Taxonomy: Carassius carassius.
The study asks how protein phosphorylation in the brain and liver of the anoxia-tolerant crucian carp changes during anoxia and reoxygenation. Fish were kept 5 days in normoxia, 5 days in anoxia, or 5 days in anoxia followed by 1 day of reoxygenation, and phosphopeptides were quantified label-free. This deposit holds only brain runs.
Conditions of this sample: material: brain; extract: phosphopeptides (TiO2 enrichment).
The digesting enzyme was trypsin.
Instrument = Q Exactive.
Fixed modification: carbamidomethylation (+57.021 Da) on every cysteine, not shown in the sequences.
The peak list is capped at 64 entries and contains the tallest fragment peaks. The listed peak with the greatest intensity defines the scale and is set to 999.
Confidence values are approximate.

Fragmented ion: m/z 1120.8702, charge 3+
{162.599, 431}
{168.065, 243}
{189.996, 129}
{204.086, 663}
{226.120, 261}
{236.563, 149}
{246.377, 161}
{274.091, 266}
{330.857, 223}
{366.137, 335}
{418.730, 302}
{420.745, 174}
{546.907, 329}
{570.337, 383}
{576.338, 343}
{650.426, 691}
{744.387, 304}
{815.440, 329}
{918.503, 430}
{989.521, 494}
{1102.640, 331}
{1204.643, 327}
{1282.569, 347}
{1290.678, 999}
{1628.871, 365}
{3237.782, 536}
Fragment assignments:
b5+ 570.337
y6+ 576.338
b7+ 744.387
y9+ 918.503
y10+ 989.521
b12+ 1282.569
y13+ 1290.678
y16+ 1628.871
Possible peptides:
#1 RLSNVSSSGS[Phospho]INM[Oxidation]TDSPQLSTLADQVSASLAK (30%)
#2 RLSNVSSS[Phospho]GSINM[Oxidation]TDSPQLSTLADQVSASLAK (30%)
#3 RLSNVSSSGSINM[Oxidation]TDS[Phospho]PQLSTLADQVSASLAK (10%)
#4 RLSNVSS[Phospho]SGSINM[Oxidation]TDSPQLSTLADQVSASLAK (5%)